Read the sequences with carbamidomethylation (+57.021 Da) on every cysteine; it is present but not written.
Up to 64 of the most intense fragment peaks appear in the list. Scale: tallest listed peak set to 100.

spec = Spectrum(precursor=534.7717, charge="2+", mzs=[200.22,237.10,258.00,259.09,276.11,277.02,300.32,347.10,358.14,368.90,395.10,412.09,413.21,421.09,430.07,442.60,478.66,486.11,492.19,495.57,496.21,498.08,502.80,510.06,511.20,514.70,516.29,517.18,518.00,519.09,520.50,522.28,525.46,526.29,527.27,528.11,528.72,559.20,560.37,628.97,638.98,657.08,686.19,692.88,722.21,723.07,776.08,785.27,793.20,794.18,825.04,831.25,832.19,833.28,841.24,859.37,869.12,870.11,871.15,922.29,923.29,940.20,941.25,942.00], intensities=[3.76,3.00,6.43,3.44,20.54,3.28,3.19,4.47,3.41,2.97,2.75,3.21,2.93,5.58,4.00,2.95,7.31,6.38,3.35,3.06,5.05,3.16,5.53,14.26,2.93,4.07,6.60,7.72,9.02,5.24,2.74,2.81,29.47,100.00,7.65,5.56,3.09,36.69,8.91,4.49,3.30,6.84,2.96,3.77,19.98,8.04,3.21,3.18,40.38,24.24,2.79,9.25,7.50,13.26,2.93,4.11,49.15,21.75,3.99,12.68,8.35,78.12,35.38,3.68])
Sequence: KAFYPGEEK 0.99
PTMs: none | Chemical formula: C50H73N11O15 | Monoisotopic mass: 1067.5288 Da | Precursor mass error: +0.1 ppm | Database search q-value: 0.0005 | Observed mass: 1067.529 Da | Order taken from the database: P5-E7
Fragment ions: [(258.00, "y2-H2O"), (276.11, "y2"), (347.10, "b3"), (492.19, "b4-H2O"), (510.06, "b4"), (511.20, "b4 13C"), (525.46, "precursor-H2O 2+"), (559.20, "y5"), (560.37, "y5 13C"), (722.21, "y6"), (723.07, "y6 13C"), (793.20, "b7"), (794.18, "b7 13C"), (869.12, "y7"), (870.11, "y7 13C"), (922.29, "b8"), (923.29, "b8 13C"), (940.20, "y8"), (941.25, "y8 13C")]

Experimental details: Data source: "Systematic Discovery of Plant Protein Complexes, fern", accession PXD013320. This one is from Ceratopteris richardii. Experimental condition: run type: fraction series; material: frond extract; extract: native extract, size exclusion chromatography. Digestion protease: trypsin. Recorded on Orbitrap Fusion. The fragment scans are low resolution (about ±0.5 m/z).